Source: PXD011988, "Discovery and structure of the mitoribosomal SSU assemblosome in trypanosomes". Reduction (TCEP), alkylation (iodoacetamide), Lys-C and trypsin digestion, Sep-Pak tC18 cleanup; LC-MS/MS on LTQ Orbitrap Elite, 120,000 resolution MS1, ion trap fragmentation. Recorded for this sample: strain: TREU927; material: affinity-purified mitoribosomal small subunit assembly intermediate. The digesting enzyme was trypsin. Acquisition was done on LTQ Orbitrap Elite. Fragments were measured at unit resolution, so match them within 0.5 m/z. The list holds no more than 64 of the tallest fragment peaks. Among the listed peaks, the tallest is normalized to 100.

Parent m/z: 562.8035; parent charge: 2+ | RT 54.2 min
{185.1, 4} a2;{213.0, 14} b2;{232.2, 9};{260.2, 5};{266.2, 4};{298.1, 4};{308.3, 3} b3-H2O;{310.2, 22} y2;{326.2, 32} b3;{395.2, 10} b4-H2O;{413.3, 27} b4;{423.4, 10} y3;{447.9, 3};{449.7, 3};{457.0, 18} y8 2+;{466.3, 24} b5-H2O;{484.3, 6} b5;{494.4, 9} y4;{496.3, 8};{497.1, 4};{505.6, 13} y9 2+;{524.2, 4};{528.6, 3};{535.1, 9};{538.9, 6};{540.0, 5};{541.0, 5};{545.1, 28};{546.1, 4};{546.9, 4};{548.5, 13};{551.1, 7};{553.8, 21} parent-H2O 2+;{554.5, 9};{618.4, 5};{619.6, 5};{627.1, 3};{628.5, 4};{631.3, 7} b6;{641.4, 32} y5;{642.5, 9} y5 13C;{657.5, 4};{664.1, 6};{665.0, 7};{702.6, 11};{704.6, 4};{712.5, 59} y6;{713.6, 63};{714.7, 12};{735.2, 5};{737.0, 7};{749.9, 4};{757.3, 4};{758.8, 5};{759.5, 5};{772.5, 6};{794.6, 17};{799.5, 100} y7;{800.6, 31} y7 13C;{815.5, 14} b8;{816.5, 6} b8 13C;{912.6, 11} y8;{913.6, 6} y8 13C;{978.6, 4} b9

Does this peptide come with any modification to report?
Negative.

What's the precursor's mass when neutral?
Computed: 1123.592 Da. Method: (m/z − 1.00728) × 2.

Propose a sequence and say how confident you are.
DPLSAFAIYK
Certainty: firm, 99%
Other candidates: none